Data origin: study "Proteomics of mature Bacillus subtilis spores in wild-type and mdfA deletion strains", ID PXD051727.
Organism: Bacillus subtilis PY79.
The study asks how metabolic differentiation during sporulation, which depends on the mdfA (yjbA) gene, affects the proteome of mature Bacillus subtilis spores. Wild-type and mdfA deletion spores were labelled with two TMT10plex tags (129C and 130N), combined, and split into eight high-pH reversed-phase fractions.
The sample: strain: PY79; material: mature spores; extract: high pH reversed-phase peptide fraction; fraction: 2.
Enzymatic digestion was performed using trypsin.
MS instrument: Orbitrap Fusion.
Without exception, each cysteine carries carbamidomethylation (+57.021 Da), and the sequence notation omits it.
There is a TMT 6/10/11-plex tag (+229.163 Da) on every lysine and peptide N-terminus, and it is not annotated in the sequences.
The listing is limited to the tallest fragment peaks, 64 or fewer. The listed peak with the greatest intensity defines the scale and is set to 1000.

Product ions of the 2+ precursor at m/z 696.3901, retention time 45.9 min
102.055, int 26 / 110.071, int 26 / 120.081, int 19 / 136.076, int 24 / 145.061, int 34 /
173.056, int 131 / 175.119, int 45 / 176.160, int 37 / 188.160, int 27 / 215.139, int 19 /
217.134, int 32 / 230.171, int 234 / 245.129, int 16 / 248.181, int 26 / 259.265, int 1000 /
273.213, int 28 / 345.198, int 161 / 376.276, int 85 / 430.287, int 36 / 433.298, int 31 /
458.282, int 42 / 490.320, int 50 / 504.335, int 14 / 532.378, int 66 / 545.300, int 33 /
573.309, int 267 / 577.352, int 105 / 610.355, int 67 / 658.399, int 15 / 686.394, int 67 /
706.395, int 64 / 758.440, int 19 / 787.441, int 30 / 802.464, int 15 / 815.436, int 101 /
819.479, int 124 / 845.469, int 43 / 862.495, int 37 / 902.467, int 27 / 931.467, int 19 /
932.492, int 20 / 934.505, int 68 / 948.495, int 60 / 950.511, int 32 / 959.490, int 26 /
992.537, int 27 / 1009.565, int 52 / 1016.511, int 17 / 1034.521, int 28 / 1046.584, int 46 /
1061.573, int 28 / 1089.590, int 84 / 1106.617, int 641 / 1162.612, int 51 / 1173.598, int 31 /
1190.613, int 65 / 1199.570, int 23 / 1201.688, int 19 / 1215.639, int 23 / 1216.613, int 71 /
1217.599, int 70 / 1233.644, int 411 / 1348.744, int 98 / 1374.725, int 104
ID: DIDLESGGK
Estimated probability: 99%
Modified residues: only the fixed ones | Molecular formula: C54[13C]8H104N12[15N]2O21 | Calculated monoisotopic mass: 1390.7710 Da | Share of listed intensity explained: 30% | Cleavages seen: 8 of 8 | From protein: Putative lipoprotein YerB (yerB, O34968) | Location: 267-275 | Protein's organism: Bacillus subtilis | Precursor neutral mass: 1390.766 Da | Residues the ladder does not order: none
What each peak is:
102.055 → imm. E
230.171 → cleaved tag
345.198 → b1+
376.276 → y1+
430.287 → a2+
433.298 → y2+
458.282 → b2+
490.320 → y3+
573.309 → b3+
577.352 → y4+
658.399 → a4+
686.394 → b4+
706.395 → y5+
787.441 → a5+
815.436 → b5+
819.479 → y6+
902.467 → b6+
934.505 → y7+
959.490 → b7+
1016.511 → b8+